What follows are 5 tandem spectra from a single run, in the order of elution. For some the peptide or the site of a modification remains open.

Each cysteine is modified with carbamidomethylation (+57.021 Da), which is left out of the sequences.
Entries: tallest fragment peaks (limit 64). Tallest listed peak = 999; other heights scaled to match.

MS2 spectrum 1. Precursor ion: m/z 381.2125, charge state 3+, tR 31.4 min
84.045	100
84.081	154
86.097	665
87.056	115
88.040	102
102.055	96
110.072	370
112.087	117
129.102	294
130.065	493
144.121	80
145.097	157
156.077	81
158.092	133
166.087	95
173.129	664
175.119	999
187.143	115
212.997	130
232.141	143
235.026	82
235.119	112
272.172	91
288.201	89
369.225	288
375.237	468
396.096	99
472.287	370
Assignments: imm L/I 86.097, imm R-NH3 112.087, y1-NH3 158.092, y1 175.119, y2 272.172, y3 369.225
Sequence: STPTITTAPPR
Probability correct: 0.30

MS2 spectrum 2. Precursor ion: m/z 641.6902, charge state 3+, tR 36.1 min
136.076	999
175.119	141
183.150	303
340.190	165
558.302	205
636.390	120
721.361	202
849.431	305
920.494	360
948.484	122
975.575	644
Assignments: imm Y 136.076, y1 175.119, b6 558.302, y5 636.390, b7 721.361, b8 849.431, a9 920.494, b9 948.484, y8 975.575
Sequence: RVGGSTYQVPIEVKPHR
Probability correct: 0.90

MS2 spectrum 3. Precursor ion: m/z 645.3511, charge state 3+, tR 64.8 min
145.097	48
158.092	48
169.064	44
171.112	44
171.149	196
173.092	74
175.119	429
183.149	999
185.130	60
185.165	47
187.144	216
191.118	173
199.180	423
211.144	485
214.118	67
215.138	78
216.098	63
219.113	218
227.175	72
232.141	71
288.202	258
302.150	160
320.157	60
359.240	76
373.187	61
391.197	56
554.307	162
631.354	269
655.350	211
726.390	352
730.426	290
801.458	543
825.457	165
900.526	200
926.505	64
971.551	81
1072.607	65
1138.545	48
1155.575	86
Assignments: y1-NH3 158.092, y1 175.119, a2 199.180, b2 227.175, y2 288.202, y4 554.307, y5 655.350, y6 726.390, y7 825.457, y8 926.505, y10-NH3 1138.545, y10 1155.575
Sequence: ILPIVNENDTVATHEIR
Probability correct: 0.85
Other candidates: LLPIVNENDTVATHEIR (0.10)
Probable co-eluting peptide: FATAVAVSQAIGR [z=2] - b2 219.113, y2 232.141, b4 391.197, y6 631.354, y7 730.426, y8 801.458, y9 900.526, y11 1072.607

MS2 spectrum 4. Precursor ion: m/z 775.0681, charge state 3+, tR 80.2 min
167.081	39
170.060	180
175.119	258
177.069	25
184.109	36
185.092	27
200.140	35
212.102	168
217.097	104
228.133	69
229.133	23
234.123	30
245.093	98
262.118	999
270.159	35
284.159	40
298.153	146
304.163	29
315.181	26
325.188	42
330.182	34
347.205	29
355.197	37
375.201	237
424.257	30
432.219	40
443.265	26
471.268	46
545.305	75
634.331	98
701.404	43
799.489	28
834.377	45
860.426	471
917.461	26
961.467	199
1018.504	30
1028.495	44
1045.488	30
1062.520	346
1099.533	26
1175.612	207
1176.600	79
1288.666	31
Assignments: none
Sequence: no peptide assigned

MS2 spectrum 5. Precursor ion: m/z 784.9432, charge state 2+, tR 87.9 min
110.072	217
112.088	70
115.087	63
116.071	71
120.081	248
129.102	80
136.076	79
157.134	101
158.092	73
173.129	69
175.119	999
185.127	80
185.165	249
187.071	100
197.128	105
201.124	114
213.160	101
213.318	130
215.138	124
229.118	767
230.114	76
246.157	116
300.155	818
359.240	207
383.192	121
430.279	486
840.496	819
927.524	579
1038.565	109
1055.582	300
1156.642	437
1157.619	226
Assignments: imm R-NH3 112.088, internal AL-CO 157.134, y1-NH3 158.092, y1 175.119, internal AL 185.127, internal DA 187.071, internal PV 197.128, a2 201.124, internal LT 215.138, b2 229.118, internal TQ 230.114, y2 246.157, b3 300.155, y3 359.240, y4 430.279, y8 840.496, y9 927.524, y10-NH3 1038.565, y10 1055.582, y11 1156.642
Sequence: LDALTQSPVVDALAR
Probability correct: 0.90

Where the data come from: Proteins were cut into peptides with trypsin. For these measurements the instrument was Q Exactive HF.